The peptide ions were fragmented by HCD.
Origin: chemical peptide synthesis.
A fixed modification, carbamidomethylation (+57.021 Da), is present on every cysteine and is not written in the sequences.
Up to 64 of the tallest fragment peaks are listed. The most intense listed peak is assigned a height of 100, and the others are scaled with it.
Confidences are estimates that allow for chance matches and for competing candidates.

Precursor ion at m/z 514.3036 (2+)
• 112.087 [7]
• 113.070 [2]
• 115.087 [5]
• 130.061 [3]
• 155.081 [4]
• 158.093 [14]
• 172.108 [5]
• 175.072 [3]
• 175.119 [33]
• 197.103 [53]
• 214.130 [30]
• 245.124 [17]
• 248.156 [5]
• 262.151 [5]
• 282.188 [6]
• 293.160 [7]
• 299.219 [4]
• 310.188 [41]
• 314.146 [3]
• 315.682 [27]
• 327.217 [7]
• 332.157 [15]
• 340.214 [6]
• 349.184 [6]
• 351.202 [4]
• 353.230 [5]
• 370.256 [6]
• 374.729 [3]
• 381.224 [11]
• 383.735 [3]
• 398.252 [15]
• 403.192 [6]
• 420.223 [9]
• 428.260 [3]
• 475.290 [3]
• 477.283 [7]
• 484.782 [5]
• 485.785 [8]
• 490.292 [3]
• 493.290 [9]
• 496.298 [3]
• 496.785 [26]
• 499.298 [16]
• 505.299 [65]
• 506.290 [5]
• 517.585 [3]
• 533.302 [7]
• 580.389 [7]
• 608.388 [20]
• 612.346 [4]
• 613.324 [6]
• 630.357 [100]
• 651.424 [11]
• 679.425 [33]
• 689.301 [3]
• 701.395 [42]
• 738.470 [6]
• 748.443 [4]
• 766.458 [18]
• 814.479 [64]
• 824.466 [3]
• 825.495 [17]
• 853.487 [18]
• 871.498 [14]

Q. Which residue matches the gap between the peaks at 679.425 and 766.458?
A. The peaks are 87.033 apart, matching serine (S) with residue mass 87.032.

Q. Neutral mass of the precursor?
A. In daltons, 1026.593, from (m/z − 1.00728) × 2.

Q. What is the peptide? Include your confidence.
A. GRLAPLASSR (near certain)

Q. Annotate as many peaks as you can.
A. y1 at 175.119 | y2 at 262.151 | y3 at 349.184 | y4 at 420.223 | y5 at 533.302 | y6 at 630.357 | y6^2+ at 315.682 | y7 at 701.395 | y7^2+ at 351.202 | y8 at 814.479 | b2 at 214.130 | b3 at 327.217 | b4 at 398.252 | b5^2+ at 248.156 | b6 at 608.388 | b7 at 679.425 | b7^2+ at 340.214 | b8 at 766.458 | b8^2+ at 383.735 | b9 at 853.487 | y1-NH3 at 158.093 | y2-NH3 at 245.124 | y3-NH3 at 332.157 | y4-NH3 at 403.192 | y6-H2O at 612.346 | y9-NH3^2+ at 477.283 | b2-NH3 at 197.103 | b3-NH3 at 310.188 | b4-NH3 at 381.224 | b8-H2O at 748.443 | b8-H2O^2+ at 374.729 | a3 at 299.219 | a4 at 370.256 | a6 at 580.389 | a9 at 825.495 | precursor-H2O^2+ at 505.299 | int SS at 175.072 | immonium R-NH3 at 112.087

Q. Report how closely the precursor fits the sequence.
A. We calculate m/z 514.3040, so the error is -0.8 ppm.